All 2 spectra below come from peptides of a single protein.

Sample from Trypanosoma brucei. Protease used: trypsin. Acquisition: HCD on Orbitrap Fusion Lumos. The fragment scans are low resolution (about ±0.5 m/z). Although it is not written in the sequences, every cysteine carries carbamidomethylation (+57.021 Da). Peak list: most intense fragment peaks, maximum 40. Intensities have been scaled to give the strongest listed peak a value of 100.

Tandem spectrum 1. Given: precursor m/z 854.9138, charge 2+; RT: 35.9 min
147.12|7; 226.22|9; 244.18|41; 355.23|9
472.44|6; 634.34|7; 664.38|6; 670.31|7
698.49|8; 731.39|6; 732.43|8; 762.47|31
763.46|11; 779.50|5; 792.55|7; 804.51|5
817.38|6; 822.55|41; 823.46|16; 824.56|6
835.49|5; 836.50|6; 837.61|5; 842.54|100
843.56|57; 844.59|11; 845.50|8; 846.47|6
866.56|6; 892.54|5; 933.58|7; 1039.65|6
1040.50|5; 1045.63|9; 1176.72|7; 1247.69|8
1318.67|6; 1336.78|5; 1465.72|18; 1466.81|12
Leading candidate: TSNTEHFLDKYEPK (99%)
Peak assignments: 147.12 -> y1, 244.18 -> y2, 664.38 -> y5, 779.50 -> y6, 892.54 -> y7, 1039.65 -> y8, 1176.72 -> y9, 804.51 -> y13++, 670.31 -> b6, 817.38 -> b7, 1045.63 -> b9, 1336.78 -> b11, 1465.72 -> b12, 226.22 -> y2-H2O, 355.23 -> y3-H2O, 762.47 -> y6-NH3, 1318.67 -> b11-H2O, 763.46 -> y6-NH3 13C, 1466.81 -> b12 13C

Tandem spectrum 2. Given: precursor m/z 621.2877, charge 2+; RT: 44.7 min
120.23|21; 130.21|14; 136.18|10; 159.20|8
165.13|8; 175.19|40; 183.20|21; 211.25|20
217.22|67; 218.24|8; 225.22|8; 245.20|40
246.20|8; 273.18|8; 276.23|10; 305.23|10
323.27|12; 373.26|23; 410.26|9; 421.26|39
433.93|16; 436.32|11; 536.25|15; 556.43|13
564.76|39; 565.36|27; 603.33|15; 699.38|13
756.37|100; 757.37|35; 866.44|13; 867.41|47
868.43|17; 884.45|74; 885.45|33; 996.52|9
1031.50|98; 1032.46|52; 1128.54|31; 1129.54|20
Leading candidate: IPFQGYDMDR (99%)
Peak assignments: 175.19 -> y1, 421.26 -> y3, 536.25 -> y4, 699.38 -> y5, 756.37 -> y6, 884.45 -> y7, 1031.50 -> y8, 1128.54 -> y9, 564.76 -> y9++, 211.25 -> b2, 273.18 -> y2-NH3, 866.44 -> y7-H2O, 867.41 -> y7-NH3, 433.93 -> y7-H2O++, 183.20 -> a2, 120.23 -> imm(F), 136.18 -> imm(Y), 757.37 -> y6 13C, 868.43 -> y7-NH3 13C, 885.45 -> y7 13C, 1032.46 -> y8 13C, 1129.54 -> y9 13C

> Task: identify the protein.
Uncharacterized protein (30M24.380, Q586P5).

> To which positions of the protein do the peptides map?
IPFQGYDMDR (278-287), TSNTEHFLDKYEPK (976-989).

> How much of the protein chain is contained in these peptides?
Together they cover 24 out of 1181 residues (2%).